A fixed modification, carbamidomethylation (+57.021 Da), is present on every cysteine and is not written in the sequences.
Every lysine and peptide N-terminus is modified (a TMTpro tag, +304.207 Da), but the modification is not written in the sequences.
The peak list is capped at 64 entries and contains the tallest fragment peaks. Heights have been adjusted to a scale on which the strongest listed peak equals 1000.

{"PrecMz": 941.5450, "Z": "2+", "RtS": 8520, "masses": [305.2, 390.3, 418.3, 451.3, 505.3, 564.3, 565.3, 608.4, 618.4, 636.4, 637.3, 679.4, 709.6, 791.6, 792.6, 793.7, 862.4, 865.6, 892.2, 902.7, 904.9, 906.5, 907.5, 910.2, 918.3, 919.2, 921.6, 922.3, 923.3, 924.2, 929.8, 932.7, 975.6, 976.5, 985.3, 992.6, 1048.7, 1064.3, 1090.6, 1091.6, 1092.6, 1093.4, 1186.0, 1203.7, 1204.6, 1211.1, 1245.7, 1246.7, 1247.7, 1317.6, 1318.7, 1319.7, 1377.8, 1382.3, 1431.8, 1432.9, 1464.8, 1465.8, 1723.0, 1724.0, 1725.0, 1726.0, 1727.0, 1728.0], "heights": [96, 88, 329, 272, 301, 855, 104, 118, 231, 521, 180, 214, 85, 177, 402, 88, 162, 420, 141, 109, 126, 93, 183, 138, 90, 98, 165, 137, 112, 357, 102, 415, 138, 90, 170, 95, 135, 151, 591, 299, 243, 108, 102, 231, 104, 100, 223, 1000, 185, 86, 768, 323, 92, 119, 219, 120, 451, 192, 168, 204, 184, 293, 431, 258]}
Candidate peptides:
* ISMPEIDLN[+0.9840]LK (confidence 99%)
Mods: deamidation on N9
Chemical formula: C72[13C]14H146N14[15N]4O25S
Error: -1.3 ppm
Cleavages seen: 9 of 10
Source protein: Neuroblast differentiation-associated protein AHNAK (AHNAK, Q09666)
Residues: 3293-3303
Protein's organism: Homo sapiens
Observed mass: 1881.075 Da
Marked peaks:
451.3	y1
564.3	y2
679.4	y3
792.6	y4
907.5	y5
1246.7	y8
1377.8	y9
1464.8	y10
418.3	b1
505.3	b2
636.4	b3
862.4	b5
975.6	b6
1090.6	b7
1203.7	b8
1318.7	b9
1431.8	b10
618.4	b3-H2O
390.3	a1
608.4	a3
932.7	precursor-H2O++
565.3	y2 isotope
637.3	b3 isotope
793.7	y4 isotope
976.5	b6 isotope
1091.6	b7 isotope
1204.6	b8 isotope
1247.7	y8 isotope
1319.7	b9 isotope
1432.9	b10 isotope
1465.8	y10 isotope

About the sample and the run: Species sampled: Homo sapiens. Sample conditions: strain: HEK293A; material: cells; extract: streptavidin pulldown of biotinylated proteins; multiplexed conditions: Galphaq(Q209L)-TurboID, Galphaq(wild type)-TurboID, TurboID-CaaX control. Proteins were subjected to digestion with trypsin. Setup: Orbitrap Fusion, CID. Expect fragment mass errors of up to 0.5 m/z.